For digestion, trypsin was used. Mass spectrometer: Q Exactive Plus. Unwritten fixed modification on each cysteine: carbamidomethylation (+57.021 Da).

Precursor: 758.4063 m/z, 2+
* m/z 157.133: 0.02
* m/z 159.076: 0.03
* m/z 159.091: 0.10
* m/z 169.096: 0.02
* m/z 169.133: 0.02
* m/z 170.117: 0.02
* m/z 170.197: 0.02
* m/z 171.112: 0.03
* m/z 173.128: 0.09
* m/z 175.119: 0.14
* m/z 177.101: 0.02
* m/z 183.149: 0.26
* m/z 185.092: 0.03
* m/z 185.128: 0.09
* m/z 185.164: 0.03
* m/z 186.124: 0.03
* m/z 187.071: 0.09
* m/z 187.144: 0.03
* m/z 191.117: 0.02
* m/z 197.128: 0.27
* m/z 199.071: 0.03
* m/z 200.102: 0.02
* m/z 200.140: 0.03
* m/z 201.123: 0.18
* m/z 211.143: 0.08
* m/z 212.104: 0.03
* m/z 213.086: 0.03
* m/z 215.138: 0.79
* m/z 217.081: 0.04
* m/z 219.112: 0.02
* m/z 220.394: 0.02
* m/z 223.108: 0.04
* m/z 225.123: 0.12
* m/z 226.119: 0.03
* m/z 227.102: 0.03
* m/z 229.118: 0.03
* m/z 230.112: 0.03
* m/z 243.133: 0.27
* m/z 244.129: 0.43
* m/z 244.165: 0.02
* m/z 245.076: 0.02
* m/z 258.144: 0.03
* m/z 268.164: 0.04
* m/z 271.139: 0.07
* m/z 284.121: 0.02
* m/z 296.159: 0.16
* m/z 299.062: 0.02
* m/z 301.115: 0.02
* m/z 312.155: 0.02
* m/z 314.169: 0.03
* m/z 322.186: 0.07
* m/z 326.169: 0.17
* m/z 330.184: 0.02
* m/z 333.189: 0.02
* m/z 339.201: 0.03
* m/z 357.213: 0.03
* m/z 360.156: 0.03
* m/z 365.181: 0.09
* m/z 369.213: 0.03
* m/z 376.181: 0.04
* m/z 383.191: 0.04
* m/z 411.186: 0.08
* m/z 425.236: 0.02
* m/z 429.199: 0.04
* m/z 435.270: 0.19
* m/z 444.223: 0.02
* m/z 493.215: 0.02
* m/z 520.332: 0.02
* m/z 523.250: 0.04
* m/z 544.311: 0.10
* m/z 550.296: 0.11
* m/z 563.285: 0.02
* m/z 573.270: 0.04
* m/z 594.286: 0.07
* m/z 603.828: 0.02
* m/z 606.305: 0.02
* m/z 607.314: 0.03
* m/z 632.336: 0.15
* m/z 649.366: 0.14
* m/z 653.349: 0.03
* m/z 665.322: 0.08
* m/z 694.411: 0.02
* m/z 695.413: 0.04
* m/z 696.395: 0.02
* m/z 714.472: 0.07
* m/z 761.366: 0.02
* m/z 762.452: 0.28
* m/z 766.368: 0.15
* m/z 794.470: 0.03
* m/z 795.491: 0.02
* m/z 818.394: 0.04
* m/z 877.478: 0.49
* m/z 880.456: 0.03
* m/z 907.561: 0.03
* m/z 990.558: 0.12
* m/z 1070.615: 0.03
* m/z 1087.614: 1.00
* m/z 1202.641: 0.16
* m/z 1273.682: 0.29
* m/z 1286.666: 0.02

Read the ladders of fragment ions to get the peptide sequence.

A neutral mass of 1514.798 Da follows from the precursor at m/z 758.4063 with charge 2+.

Start at 19.018 (water plus a proton) and follow the y series from the C-terminus:
y1 175.119: +156.101 = R
y2 322.186: +147.067 = F
y3 435.270: +113.084 = L/I
y4 550.296: +115.026 = D
y5 649.366: +99.070 = V
y6 762.452: +113.086 = L/I
y7 877.478: +115.026 = D
y8 990.558: +113.080 = L/I
y9 1087.614: +97.056 = P
y10 1202.641: +115.027 = D
y11 1273.682: +71.041 = A
Spacing between the final y ion and MH+: 242.12 = perhaps E + L/I, or K + N (order unknown)

Here is the b series, read from the N-terminus and starting from a proton (1.007):
b2 243.133: +242.126 = perhaps E + L/I, or K + N (order unknown)
b3 314.169: +71.036 = A
b4 429.199: +115.030 = D

So far the sequence reads <242.126>ADPLDLVDLFR, with masses in place of the unread parts. Any L could be I.

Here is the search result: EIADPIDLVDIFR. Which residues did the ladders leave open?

EI weighs 242.127, for the gap of 242.126.
The peptide's calculated mass is 1514.798 Da.

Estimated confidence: 99%
Assigned peaks:
ion	m/z
y1+	175.119
y2+	322.186
y3+	435.270
y4+	550.296
y5+	649.366
y6+	762.452
y7+	877.478
y8+	990.558
y9+	1087.614
y9++	544.311
y10+	1202.641
y11+	1273.682
b2+	243.133
b3+	314.169
b4+	429.199
y5-NH3+	632.336
b2-H2O+	225.123
b3-H2O+	296.159
b4-H2O+	411.186
a2+	215.138
internal-IA-CO	157.133
internal-AD-CO	159.076
internal-PI-CO	183.149
internal-DP-CO	185.092
internal-IA	185.128
internal-AD	187.071
internal-ID-CO	201.123
internal-PI	211.143
internal-DP	213.086
internal-ID	229.118
internal-ADP	284.121
internal-DPI	326.169
internal-PIDLVD	653.349